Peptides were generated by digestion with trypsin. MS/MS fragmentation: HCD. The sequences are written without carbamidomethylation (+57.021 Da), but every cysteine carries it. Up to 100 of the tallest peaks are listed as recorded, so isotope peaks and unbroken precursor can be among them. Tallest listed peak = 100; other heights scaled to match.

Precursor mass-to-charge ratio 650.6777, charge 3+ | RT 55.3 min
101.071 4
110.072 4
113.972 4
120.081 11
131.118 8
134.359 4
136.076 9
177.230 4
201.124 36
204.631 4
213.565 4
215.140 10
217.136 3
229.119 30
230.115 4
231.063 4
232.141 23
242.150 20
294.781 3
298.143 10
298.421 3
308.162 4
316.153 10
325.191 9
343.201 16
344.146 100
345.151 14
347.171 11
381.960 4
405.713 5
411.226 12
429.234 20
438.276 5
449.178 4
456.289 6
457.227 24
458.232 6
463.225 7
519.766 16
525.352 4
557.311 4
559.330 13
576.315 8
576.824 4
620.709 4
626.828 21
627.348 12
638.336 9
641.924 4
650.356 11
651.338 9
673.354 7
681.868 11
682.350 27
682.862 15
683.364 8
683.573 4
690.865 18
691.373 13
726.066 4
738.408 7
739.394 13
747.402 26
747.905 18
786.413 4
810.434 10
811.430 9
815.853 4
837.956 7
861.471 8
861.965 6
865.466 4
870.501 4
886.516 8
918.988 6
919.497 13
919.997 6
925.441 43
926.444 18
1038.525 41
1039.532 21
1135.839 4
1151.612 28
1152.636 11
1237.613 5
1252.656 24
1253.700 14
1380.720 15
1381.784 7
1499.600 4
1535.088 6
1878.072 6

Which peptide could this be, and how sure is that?
IDDILQTLLDATYKDGR (99%)

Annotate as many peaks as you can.
344.146 b3; 925.441 y8; 1038.525 y9; 201.124 a2; 229.119 b2; 1151.612 y10; 682.350 y12-NH3++; 747.402 y13++; 1252.656 y11; 457.227 b4; 232.141 y2; 1039.532 y9 M+1; 626.828 y11++; 242.150 internal LQ; 429.234 a4; 926.444 y8 M+1; 747.905 y13++ M+1; 690.865 y12++; 519.766 y9++; 343.201 internal LQT; 1380.720 y12; 345.151 b3 M+1; 691.373 y12++ M+1; 347.171 y3; 681.868 y12-H2O++; 316.153 a3; 215.140 internal TL; 325.191 internal LQT-H2O; 136.076 imm. Y; 638.336 y5; 576.315 y10++; 861.471 y15++; 738.408 y13-H2O++; 463.225 y8++; 458.232 b4 M+1; 861.965 y15++ M+1; 918.988 y16++; 405.713 y7++; 101.071 imm. Q; 230.115 internal QT; 231.063 internal DD

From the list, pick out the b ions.
b2, b3 and b4.